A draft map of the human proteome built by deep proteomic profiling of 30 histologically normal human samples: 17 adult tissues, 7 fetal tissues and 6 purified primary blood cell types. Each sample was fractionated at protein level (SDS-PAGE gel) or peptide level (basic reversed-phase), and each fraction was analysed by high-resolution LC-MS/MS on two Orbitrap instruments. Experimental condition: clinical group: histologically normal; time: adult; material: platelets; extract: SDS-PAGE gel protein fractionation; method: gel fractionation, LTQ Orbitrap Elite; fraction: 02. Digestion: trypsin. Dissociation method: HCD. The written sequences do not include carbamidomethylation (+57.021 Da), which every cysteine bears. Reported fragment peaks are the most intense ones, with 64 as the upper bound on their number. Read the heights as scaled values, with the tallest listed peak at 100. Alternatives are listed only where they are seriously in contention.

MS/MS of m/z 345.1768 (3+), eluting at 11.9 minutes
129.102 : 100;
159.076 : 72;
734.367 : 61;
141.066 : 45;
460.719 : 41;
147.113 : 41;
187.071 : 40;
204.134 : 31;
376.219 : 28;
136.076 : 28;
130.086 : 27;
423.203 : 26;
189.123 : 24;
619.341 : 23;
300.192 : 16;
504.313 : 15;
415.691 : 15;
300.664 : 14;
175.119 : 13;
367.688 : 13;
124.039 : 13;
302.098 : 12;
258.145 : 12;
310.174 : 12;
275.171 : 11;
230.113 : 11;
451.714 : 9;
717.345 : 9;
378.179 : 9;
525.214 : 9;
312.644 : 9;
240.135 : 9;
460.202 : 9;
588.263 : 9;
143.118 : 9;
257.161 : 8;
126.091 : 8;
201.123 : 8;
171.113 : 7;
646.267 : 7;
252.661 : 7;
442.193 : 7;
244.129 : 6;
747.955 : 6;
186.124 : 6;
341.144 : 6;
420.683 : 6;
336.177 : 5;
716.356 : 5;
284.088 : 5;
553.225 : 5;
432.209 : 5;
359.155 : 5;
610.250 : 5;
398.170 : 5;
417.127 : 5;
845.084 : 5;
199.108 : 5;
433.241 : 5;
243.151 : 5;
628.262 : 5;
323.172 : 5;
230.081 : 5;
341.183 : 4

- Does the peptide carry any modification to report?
  No.

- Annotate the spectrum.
  147.11 y1+, 275.17 y2+, 376.22 y3+, 504.31 y4+, 252.66 y4++, 619.34 y5+, 310.17 y5++, 734.37 y6+, 367.69 y6++, 432.21 y7++, 460.72 y8++, 171.11 b2+, 129.10 y1-H2O+, 130.09 y1-NH3+, 257.16 y2-H2O+, 258.15 y2-NH3+, 716.36 y6-H2O+, 717.35 y6-NH3+, 423.20 y7-H2O++, 451.71 y8-H2O++, 143.12 a2+, 284.09 int(GED-H2O), 302.10 int(GED), 359.16 int(DDK), 417.13 int(GEDD), 460.20 int(DDKT)

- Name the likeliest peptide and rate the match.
  LGEDDKTQK
Assignment confidence: 0.99
Alternatives: n/a

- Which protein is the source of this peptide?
  STE20-like serine/threonine-protein kinase (SLK, Q9H2G2), residues 531 to 539.